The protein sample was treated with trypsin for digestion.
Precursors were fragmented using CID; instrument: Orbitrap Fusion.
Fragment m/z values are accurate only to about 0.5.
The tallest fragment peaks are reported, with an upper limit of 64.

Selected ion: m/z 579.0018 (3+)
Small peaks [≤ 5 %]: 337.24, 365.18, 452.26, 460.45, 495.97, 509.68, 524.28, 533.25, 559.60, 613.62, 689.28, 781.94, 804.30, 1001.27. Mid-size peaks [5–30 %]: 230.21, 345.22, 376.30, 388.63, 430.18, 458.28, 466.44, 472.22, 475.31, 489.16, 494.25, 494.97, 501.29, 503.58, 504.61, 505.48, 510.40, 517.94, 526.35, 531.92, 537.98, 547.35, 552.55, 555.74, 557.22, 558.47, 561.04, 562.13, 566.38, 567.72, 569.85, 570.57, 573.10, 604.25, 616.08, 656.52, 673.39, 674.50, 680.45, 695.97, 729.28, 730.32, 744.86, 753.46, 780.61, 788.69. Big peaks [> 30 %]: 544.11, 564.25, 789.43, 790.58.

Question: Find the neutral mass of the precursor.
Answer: 1733.984 Da, i.e. (m/z − 1.00728) × 3.

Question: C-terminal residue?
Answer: K, lysine.

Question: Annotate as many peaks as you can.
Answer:
376.30  y1 +K[+229.1629]
475.31  y2 +V
673.39  y4 +PT
337.24  y4²⁺
503.58  y7²⁺ +QGF
567.72  y8²⁺ +Q
695.97  y10²⁺ +RT
345.22  b1 +[+229.1629]-D
501.29  b2 +R
531.92  b7²⁺
680.45  b10²⁺ +PTV
558.47  y3-H2O or y8-H2O²⁺
573.10  precursor-H2O³⁺
674.50  y4+i

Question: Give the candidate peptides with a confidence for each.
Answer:
1. [+229.1629]-DRTQQGFPTVK[+229.1629], 99%

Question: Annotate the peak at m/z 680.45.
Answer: The peak at m/z 680.45 is the ion b10²⁺, which here means the first 10 residues (DRTQQGFPTV), charge 2+.

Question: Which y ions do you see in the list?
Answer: y1, y2, y4, y7, y8 and y10.

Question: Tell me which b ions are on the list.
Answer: b1, b2, b7 and b10.

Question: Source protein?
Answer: Nuclear factor of activated T-cells 5 (NFAT5, O94916), residues 307 to 317.